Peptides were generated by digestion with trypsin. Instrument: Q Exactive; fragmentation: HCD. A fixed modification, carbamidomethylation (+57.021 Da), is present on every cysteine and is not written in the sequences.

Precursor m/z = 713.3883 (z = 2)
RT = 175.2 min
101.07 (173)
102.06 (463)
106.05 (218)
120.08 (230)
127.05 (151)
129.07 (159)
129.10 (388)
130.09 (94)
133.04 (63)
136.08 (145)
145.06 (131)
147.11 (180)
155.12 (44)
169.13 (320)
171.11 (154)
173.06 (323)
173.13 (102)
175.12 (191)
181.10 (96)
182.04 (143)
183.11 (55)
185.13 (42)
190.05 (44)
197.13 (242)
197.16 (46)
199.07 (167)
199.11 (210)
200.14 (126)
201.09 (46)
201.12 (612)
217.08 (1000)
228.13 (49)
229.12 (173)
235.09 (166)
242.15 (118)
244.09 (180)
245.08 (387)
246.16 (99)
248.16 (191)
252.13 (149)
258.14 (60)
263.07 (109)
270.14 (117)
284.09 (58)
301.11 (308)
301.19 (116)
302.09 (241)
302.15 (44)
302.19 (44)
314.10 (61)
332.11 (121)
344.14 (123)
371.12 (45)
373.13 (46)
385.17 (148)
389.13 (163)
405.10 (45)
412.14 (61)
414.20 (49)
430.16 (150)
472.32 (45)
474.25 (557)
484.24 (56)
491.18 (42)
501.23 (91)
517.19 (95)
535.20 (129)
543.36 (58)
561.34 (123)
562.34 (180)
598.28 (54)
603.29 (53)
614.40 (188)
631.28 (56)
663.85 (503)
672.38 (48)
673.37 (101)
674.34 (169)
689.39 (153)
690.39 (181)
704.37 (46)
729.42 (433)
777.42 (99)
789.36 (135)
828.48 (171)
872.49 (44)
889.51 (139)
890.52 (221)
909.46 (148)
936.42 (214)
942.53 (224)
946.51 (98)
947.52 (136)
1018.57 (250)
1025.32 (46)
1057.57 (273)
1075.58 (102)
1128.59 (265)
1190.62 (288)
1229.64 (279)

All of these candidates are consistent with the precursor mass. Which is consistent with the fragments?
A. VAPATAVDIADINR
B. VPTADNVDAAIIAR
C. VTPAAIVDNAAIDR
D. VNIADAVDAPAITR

Answer: B
Matched b and y ions by option: 3 for A, 15 for B, 5 for C and 2 for D.

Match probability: 99%
Fragment annotation:
a2: 169.13
y1: 175.12
b2: 197.13
y2: 246.16
internal-PTA-H2O: 252.13
internal-PTA: 270.14
internal-ADN: 301.11
internal-PTAD: 385.17
y4: 472.32
b5: 484.24
y5: 543.36
b6: 598.28
y6: 614.40
y13^2: 663.85
prec-H2O^2: 704.37
y7: 729.42
y8: 828.48
b10-H2O: 936.42
y9: 942.53
y10: 1057.57
y11: 1128.59
y12: 1229.64